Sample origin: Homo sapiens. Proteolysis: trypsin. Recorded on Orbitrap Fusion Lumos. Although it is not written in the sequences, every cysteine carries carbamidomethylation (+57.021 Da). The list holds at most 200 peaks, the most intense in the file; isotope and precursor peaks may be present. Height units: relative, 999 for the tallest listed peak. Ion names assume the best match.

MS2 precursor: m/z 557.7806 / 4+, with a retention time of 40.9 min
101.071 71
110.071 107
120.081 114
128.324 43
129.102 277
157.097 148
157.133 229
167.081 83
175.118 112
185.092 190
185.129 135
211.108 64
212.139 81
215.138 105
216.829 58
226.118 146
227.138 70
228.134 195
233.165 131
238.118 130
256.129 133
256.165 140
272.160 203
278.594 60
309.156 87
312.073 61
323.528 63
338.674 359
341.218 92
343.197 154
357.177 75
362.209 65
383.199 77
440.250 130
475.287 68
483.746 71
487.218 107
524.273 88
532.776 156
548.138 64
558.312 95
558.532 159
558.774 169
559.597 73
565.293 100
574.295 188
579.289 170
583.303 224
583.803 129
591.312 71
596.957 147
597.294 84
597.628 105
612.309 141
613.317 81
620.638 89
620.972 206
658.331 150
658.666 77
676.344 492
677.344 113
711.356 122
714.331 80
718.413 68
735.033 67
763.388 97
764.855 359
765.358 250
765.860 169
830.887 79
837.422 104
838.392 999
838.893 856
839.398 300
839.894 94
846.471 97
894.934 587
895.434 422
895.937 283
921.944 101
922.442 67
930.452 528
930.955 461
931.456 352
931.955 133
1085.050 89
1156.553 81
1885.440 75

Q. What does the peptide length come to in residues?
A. Number of residues: 19.

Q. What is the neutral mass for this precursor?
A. Applying (m/z − 1.00728) × 4 yields 2227.093 Da.

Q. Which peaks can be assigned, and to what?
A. [(175.12, "y(1)"), (579.29, "y(4)"), (676.34, "y(5)"), (338.67, "y(5)++"), (714.33, "y(11)++"), (764.86, "y(12)++"), (838.39, "y(13)++"), (894.93, "y(14)++"), (596.96, "y(14)+++"), (930.45, "y(15)++"), (620.64, "y(15)+++"), (658.33, "y(16)+++"), (185.09, "b(2)"), (256.13, "b(3)"), (440.25, "b(5)"), (921.94, "y(15)-NH3++"), (167.08, "b(2)-H2O"), (238.12, "b(3)-H2O"), (157.10, "a(2)"), (228.13, "a(3)"), (157.13, "internal-AL-CO"), (185.13, "internal-AL"), (256.17, "internal-ALA"), (272.16, "internal-SAL"), (343.20, "internal-SALA"), (362.21, "internal-IFT"), (101.07, "Q immonium"), (110.07, "H immonium"), (120.08, "F immonium"), (597.29, "y(14)+++ M+1"), (597.63, "y(14)+++ M+2"), (658.67, "y(16)+++ M+1"), (677.34, "y(5) M+1"), (765.36, "y(12)++ M+1"), (765.86, "y(12)++ M+2"), (838.89, "y(13)++ M+1"), (839.40, "y(13)++ M+2"), (839.89, "y(13)++ M+3"), (895.43, "y(14)++ M+1"), (895.94, "y(14)++ M+2"), (922.44, "y(15)-NH3++ M+1"), (930.96, "y(15)++ M+1"), (931.46, "y(15)++ M+2"), (931.96, "y(15)++ M+3")]

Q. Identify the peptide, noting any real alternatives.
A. PSALAIFTCRPNSHPFQER (0.99)

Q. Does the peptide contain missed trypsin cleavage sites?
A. None.

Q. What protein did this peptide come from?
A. Sarcolemmal membrane-associated protein (SLMAP, Q14BN4), residues 2 to 20.

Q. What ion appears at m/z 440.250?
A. At m/z 440.250 the ion is b(5), which denotes the first 5 residues (PSALA), charge 1+.